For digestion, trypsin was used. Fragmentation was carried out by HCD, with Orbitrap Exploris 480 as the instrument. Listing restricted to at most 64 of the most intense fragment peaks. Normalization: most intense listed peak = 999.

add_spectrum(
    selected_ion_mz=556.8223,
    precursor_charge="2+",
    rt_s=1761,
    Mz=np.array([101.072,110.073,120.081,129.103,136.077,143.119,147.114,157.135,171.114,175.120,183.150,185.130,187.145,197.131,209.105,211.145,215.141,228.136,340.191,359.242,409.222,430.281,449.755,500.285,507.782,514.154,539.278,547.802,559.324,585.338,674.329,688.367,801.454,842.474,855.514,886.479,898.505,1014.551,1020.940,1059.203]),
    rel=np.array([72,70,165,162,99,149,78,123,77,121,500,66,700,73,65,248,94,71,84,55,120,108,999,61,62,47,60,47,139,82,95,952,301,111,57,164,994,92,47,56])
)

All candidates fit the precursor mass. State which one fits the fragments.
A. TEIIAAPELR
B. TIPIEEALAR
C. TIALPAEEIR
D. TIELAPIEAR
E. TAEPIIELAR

B, namely TIPIEEALAR. Compare the matched b and y ions: 2 for A, 9 for B, 4 for C, 5 for D and 2 for E.

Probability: 0.99
Peak annotations: 175.120 is y1; 359.242 is y3; 430.281 is y4; 559.324 is y5; 688.367 is y6; 801.454 is y7; 898.505 is y8; 449.755 is y8²⁺; 215.141 is b2; 197.131 is b2-H2O; 187.145 is a2; 157.135 is int(AL-CO); 183.150 is int(IP-CO); 185.130 is int(AL); 211.145 is int(IP); 340.191 is int(PIE)